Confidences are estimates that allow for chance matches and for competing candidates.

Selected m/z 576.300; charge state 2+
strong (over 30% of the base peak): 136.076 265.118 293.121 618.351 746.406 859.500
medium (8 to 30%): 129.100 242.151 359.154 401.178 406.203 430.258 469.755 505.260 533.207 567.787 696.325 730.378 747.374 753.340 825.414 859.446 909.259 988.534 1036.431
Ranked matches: {"YELQLTQEK": "secure, 99%"}
Chemical formula: C51H82N12O18
Calculated mass: 1150.5870 Da
Intensity explained: 74%
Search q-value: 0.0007
Measured neutral mass: 1150.585 Da
Explained peaks: {"859.50": "y7", "618.35": "y5", "265.12": "a2", "136.08": "imm Y", "293.12": "b2", "746.41": "y6", "730.38": "b6-H2O", "505.26": "y4", "242.15": "internal LQ", "567.79": "precursor-NH3^2", "406.20": "b3", "430.26": "y7^2", "988.53": "y8"}

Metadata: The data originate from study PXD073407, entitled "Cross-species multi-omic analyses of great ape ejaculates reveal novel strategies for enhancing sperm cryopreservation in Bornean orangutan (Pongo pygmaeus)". The study's record names Pan troglodytes and Pongo pygmaeus. Sample details: material: sperm cells. Protein cleavage by trypsin. Instrument | Orbitrap Fusion.